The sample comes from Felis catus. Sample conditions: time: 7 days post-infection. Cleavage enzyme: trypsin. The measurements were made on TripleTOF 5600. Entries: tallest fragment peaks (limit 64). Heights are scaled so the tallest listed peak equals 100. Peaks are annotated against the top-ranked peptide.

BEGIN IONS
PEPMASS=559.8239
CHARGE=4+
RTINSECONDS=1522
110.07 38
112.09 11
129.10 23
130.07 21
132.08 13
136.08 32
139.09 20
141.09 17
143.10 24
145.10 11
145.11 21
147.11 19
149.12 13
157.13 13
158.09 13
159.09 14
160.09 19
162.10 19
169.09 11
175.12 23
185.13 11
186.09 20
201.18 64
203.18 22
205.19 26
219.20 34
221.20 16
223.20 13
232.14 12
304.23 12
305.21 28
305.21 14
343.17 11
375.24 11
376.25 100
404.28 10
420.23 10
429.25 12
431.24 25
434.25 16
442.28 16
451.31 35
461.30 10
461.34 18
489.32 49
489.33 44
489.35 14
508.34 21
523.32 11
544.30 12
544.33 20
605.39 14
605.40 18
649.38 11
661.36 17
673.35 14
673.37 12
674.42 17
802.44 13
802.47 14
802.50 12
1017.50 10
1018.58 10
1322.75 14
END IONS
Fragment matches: y1 +R at 175.12; y2 +G at 232.14; y4 +AQ at 431.24; y5 +L at 544.33; y6 +E at 673.37; y9(2+) +TDK[iTRAQ8plex] at 661.36; b1 +[iTRAQ8plex]-A at 376.25; b2 +L at 489.33; b4 +AN at 674.42; b5 +Q at 802.47; y3-NH3 at 343.17; a2 at 461.34; imm. R-NH3 at 112.09; cleaved tag at 305.21
Sequences that fit:
1) [iTRAQ8plex]-ALANQLTDK[iTRAQ8plex]ELAQGR [99%]
Theoretical neutral mass: 2235.2797 Da | Precursor mass error: -5.9 ppm | Matched intensity: 27% | Species: Felis catus | Neutral mass: 2235.266 Da